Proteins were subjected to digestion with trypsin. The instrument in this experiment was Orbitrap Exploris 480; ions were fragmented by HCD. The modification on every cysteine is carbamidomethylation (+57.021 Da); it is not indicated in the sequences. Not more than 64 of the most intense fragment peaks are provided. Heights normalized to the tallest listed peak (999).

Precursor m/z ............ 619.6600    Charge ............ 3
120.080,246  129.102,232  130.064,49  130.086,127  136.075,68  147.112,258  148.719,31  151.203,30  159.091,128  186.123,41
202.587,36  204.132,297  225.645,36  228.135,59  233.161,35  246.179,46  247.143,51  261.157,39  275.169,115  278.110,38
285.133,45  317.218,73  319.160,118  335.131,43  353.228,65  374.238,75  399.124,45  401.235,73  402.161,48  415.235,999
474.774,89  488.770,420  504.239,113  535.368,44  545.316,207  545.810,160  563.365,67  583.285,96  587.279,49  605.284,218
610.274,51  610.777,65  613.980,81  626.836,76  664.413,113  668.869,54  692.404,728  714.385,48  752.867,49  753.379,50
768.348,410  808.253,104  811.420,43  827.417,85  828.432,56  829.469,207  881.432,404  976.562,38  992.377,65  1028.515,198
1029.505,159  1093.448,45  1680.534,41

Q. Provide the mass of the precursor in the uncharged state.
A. The expression (m/z − 1.00728) × 3 evaluates to 1855.958 Da.

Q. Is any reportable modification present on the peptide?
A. No, none to report.

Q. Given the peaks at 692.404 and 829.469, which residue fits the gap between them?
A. Gap: 137.065 | Match: histidine (H) | Residue mass: 137.059

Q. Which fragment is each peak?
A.
| m/z | ion |
|---|---|
| 120.08 | imm(F) |
| 129.10 | y1-H2O |
| 130.09 | y1-NH3 |
| 136.08 | imm(Y) |
| 147.11 | y1 |
| 186.12 | y2-H2O |
| 204.13 | y2 |
| 225.65 | b4++ |
| 261.16 | internal FL |
| 285.13 | internal HF |
| 319.16 | y3 |
| 353.23 | b3 |
| 402.16 | internal TGQD |
| 415.24 | b7++ |
| 488.77 | b8++ |
| 504.24 | y5 |
| 535.37 | a5 |
| 545.32 | b9++ |
| 563.37 | b5 |
| 583.29 | y10++ |
| 587.28 | y6-H2O |
| 605.28 | y6 |
| 613.98 | prec-NH3+++ |
| 626.84 | b10++ |
| 664.41 | a6 |
| 692.40 | b6 |
| 752.87 | y13++ |
| 768.35 | y7 |
| 827.42 | b14++ |
| 829.47 | b7 |
| 881.43 | y8 |
| 1028.52 | y9 |

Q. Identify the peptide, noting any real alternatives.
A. RPVPLEHFLYTGQDGK - 99%

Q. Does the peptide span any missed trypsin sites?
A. No, none.

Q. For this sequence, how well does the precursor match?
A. m/z (calc) = 619.6600; error = 0.0 ppm.

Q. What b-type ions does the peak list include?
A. b3, b4, b5, b6, b7, b8, b9, b10 and b14.